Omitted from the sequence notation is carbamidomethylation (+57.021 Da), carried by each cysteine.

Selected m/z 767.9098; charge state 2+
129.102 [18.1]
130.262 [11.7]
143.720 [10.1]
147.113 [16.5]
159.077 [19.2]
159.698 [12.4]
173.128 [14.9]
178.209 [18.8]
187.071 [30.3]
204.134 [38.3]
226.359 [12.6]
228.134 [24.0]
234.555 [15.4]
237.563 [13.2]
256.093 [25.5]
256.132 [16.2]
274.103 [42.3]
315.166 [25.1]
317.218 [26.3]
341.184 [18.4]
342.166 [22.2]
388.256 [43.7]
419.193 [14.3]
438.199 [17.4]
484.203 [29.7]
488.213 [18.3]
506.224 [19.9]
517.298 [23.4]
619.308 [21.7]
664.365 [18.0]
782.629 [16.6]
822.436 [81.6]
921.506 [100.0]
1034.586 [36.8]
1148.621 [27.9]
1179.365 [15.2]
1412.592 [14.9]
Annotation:
129.102  y1-H2O
147.113  y1
159.077  a2
187.071  b2
204.134  y2
228.134  int LN
256.093  b3-H2O
274.103  b3
315.166  int SLN
317.218  y3
388.256  y4
419.193  int AFEA
484.203  b5-NH3
517.298  y5
664.365  y6
822.436  y8
921.506  y9
1034.586  y10
1148.621  y11
Best match: GESLNIVSAFEALGK
Probability correct: 0.99
PTMs: none
Formula: C68H111N17O23
Error: +0.8 ppm
Matched intensity: 69%
Order not fixed by the main ion series: G1-E2, S8-A9

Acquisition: Material from Flavobacterium johnsoniae UW101 was analysed. Sample details: strain: UW101; extract: SDS-PAGE gel bands, trypsin digest. The sample was digested using trypsin. Spectra from Orbitrap Fusion Lumos.